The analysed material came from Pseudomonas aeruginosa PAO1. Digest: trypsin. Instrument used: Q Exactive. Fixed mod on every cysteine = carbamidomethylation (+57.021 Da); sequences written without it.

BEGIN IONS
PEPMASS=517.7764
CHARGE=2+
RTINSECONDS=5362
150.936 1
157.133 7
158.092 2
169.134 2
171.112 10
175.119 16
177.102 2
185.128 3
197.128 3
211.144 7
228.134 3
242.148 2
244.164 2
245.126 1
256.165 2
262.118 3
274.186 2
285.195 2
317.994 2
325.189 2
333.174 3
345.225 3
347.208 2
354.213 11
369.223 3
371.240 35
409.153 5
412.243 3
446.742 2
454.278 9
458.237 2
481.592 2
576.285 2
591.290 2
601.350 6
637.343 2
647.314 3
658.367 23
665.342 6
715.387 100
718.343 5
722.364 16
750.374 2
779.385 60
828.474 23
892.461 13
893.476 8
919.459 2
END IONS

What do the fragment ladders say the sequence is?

The 2+ precursor at m/z 517.7764 corresponds to a neutral mass of 1033.538 Da.

y-ion ladder, read starting at the C-terminus, from H2O plus a proton (19.018):
y1 175.119: +156.101 = R
y2 274.186: +99.067 = V
y3 371.240: +97.054 = P
y5 665.342: +294.102 = a gap, perhaps F + M(+15.99), or M + Y
y6 722.364: +57.022 = G
y7 779.385: +57.021 = G
y8 892.461: +113.076 = L/I
Step from the final y ion to the whole peptide (MH+): 142.08 = a mass that would fit A + A

So far the sequence reads [142.08 Da]LGG[294.102 Da]PVR, with masses in place of the unread parts. L = Leu or Ile.

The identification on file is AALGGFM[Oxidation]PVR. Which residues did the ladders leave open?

142.08 = AA (calculated 142.074)
294.102 = FM[Oxidation] (calculated 294.104)
The whole peptide comes to 1033.538 Da, against 1033.538 measured.

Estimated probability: 99%
Fragment ions:
m/z 158.092: y(1)-NH3
m/z 175.119: y(1)
m/z 228.134: internal-LGG
m/z 242.148: internal-ALG
m/z 256.165: b(3)
m/z 262.118: internal-GGF
m/z 274.186: y(2)
m/z 333.174: y(5)^2
m/z 354.213: y(3)-NH3
m/z 371.240: y(3)
m/z 409.153: internal-GGFM[Oxidation]
m/z 446.742: y(8)^2
m/z 454.278: y(4)-CH4SO
m/z 658.367: y(6)-CH4SO
m/z 665.342: y(5)
m/z 715.387: y(7)-CH4SO
m/z 722.364: y(6)
m/z 779.385: y(7)
m/z 828.474: y(8)-CH4SO
m/z 892.461: y(8)